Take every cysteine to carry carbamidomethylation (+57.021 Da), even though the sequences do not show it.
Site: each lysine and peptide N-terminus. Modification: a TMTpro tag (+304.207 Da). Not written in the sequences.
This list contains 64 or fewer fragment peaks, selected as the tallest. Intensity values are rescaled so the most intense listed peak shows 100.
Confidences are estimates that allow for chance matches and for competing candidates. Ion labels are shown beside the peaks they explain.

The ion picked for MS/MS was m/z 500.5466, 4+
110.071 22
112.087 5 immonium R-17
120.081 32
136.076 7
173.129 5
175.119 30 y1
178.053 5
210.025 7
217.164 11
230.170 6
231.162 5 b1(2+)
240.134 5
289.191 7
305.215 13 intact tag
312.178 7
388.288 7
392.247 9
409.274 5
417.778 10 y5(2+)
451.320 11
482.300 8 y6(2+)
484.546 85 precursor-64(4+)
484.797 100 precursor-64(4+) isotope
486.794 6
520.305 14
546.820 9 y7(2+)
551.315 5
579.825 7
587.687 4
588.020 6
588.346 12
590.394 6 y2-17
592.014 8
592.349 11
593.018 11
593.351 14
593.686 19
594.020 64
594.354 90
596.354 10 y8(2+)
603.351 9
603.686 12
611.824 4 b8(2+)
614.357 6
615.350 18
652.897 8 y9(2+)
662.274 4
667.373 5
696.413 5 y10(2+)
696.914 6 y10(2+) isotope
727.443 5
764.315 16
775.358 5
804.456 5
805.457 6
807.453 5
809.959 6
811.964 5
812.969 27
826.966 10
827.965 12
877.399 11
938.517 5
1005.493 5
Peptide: RM[+15.9949]SLVEEGAVKR, 90%
Modifications: oxidation on M2; Chemical formula: C73[13C]14H153N21[15N]4O25S; Calculated mass: 1998.1541 Da; Cleavages seen: 9 of 11; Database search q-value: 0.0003; Measured neutral mass: 1998.157 Da

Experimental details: The study covers Acyrthosiphon pisum and Mus musculus. Recorded for this sample: material: tissue membrane protein fraction (pooled TMT mix of six tissues); tmt channels: kidney, heart, brain, liver, brown adipose tissue, white adipose tissue (2 replicates each), tissue mixture; extract: SDC-ACE enriched de-palmitoylated peptides; method: TMTpro labelling, high pH RP fractionation, Orbitrap Exploris 480, HCD; fraction: high pH fraction 05. Protein cleavage by trypsin. Fragmentation | HCD.